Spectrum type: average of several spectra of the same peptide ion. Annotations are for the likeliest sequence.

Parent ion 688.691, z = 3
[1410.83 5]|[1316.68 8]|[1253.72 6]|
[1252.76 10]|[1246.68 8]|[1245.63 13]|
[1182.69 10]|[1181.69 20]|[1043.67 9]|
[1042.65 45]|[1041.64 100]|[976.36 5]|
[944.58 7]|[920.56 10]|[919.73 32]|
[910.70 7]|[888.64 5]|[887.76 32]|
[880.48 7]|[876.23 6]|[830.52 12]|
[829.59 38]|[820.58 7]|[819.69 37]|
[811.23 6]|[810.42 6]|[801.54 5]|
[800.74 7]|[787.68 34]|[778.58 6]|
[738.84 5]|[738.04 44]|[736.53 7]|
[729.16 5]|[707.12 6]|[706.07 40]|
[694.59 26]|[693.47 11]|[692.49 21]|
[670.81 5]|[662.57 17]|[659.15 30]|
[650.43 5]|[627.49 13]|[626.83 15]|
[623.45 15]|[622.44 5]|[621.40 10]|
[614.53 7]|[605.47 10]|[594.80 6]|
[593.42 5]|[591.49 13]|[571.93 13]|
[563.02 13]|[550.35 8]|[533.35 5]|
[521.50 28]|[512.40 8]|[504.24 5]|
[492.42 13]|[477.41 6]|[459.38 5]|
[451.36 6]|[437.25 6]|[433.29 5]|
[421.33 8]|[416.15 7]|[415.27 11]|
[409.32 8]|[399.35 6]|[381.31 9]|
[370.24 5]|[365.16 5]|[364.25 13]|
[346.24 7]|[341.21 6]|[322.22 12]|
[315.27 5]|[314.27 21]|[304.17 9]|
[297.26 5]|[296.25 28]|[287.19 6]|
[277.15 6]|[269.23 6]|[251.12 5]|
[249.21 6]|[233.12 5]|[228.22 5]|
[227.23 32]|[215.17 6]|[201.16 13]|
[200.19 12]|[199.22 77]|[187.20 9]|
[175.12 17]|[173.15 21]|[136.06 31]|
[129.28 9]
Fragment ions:
- y1, 175.12
- y2, 322.22
- y3, 421.33
- y4, 492.42
- y5, 605.47
- y6, 692.49
- y7, 829.59
- y7^2+, 415.27
- y8, 944.58
- y9, 1041.64
- y9^2+, 521.50
- y10^2+, 594.80
- y11, 1245.63
- y11^2+, 623.45
- y12, 1316.68
- y12^2+, 659.15
- y13^2+, 694.59
- y14^2+, 738.04
- y15^2+, 819.69
- y16^2+, 876.23
- y17^2+, 919.73
- b2, 227.23
- b3, 314.27
- y2-18, 304.17
- b3-18, 296.25
- b4-18, 409.32
- a2, 199.22
- a4, 399.35
- b10^2+ or y9-18^2+, 512.40
- immonium Y, 136.06
- y6 isotope, 693.47
- y7 isotope, 830.52
- y9 isotope, 1042.65
- y11 isotope, 1246.68
Candidates, best first:
- LISLYSAAGM[Oxidation]PDHSLAVFR (confidence 99%)
Modifications: oxidation on M10 | Formula: C93H146N24O27S | Calculated monoisotopic mass: 2063.0510 Da | Bonds covered: 17 of 18 | Order taken from the database: none

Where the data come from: The biological material was derived from Zea mays. The technique used to fragment the peptides was HCD. Fragment masses are of low resolution, good to about 0.5 m/z.